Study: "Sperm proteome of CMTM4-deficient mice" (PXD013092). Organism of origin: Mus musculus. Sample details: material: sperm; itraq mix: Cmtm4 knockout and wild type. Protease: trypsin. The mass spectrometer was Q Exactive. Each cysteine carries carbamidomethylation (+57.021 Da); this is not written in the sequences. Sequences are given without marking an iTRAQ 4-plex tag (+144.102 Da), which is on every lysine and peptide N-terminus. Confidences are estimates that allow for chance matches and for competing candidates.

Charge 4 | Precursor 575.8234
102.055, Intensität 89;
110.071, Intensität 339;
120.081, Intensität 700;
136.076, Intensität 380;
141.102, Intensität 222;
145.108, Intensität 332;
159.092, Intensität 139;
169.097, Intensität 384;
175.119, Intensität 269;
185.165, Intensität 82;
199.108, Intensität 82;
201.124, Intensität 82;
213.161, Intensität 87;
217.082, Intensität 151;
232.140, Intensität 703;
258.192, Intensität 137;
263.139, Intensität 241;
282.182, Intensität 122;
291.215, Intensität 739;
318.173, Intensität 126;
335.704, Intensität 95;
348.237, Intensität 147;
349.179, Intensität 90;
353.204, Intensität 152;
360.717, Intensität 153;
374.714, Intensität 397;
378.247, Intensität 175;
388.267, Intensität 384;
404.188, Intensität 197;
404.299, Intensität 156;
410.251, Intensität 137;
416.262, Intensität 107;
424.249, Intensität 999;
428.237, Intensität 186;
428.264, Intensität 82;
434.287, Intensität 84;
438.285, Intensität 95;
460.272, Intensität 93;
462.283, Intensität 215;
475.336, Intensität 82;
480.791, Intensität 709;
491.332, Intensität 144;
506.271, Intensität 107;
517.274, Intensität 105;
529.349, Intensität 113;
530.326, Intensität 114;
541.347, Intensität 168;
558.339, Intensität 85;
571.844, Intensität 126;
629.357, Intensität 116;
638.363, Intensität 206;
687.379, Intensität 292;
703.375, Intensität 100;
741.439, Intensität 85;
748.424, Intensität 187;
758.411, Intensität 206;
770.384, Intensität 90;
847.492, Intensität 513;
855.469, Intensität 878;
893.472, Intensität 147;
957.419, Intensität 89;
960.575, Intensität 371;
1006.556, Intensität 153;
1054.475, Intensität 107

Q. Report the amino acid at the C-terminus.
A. Arginine [R].

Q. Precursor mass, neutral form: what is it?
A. In daltons, 2299.264, from (m/z − 1.00728) × 4.

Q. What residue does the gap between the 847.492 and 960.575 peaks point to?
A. A residue mass of 113.084, that of leucine or isoleucine (L/I), matches the observed gap of 113.083.

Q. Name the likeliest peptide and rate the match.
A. AHPQGLVLVTDAVPALGLGN(deam)GR
Estimated confidence: firm, 98%

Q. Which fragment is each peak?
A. b7^2 424.249, y9 855.469, b8^2 480.791, y2 232.140, b7 847.492, b6^2 374.714, internal PA 169.097, b8 960.575, Imm-H 110.071, whole tag 145.108, y7 687.379, y1 175.119, internal PA-CO 141.102, y8 758.411, b11^2 638.363, y4 404.188, b6 748.424, y9^2 428.237, b2 353.204, internal TD 217.082, b5^2 318.173, b10-H2O^2 571.844, internal PAL 282.182, b11-H2O^2 629.357, b9^2 530.326, y5 517.274, internal LV 213.161, internal VT 201.124, internal LV-CO 185.165